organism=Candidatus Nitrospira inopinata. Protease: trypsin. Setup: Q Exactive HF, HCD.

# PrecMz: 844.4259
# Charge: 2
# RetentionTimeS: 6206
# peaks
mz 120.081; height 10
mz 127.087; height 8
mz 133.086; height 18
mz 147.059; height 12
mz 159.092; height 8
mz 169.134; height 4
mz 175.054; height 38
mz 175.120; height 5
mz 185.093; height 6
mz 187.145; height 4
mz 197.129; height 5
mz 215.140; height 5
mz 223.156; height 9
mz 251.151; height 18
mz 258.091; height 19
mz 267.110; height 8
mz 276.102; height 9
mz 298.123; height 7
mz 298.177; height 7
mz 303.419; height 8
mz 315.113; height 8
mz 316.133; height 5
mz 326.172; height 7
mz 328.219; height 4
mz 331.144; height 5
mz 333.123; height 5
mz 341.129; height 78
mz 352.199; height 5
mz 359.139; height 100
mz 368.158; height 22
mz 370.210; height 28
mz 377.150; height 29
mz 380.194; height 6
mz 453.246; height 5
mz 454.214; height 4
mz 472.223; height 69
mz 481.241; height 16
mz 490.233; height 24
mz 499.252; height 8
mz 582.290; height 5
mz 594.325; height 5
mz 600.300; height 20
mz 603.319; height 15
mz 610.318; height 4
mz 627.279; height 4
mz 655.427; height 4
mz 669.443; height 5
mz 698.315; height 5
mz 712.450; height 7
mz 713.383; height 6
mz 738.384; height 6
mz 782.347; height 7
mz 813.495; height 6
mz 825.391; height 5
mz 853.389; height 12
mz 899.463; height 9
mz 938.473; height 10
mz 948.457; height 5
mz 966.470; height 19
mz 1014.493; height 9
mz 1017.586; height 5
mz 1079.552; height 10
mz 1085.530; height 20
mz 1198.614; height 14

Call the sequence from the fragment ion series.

In neutral form, the 2+ precursor at m/z 844.4259 has a mass of 1686.837 Da.

y ions: C-terminus first, starting mass water plus a proton (19.018):
y? 370.210: +351.192 = a gap (residues unknown)
y? 499.252: +129.042 = E
y? 600.300: +101.048 = T
y? 713.383: +113.083 = L/I
y? 899.463: +186.080 = W
y? 1014.493: +115.030 = D
y? 1085.530: +71.037 = A
y? 1198.614: +113.084 = L/I
Whole peptide (MH+) minus the last y ion: 489.23 = a gap (residues unknown)

The b ladder begins at 1.007 (a proton) and is read from the N-terminus:
b? 175.054: +174.047 = perhaps S + S
b? 276.102: +101.048 = T
b? 377.150: +101.048 = T
b? 490.233: +113.083 = L/I
b? 603.319: +113.086 = L/I

Putting the steps together: [174.047]TTLLADWLTE[351.192]. This is not a full sequence. L is written for L/I.

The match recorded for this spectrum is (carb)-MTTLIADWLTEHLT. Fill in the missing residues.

Gap 174.047 -> (carb)-M (174.046)
Gap 351.192 -> HLT (351.191)
The whole peptide comes to 1686.829 Da, against 1686.837 measured.

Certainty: 90%
Matched peaks: b3-H2O 359.14, b4-H2O 472.22, b1 175.05, b3 377.15, y3 370.21, b4 490.23, internal-TEH 368.16, y5 600.30, y9 1085.53, b2-H2O 258.09, internal-HL 251.15, y4-H2O 481.24, b5 603.32, y10 1198.61, a1 147.06, b2 276.10, internal-HL-CO 223.16, y8 1014.49, y7 899.46, y4 499.25, Imm-W 159.09, internal-EH 267.11, y6 713.38, internal-EHL 380.19, y2-H2O 215.14, y3-H2O 352.20, y5-H2O 582.29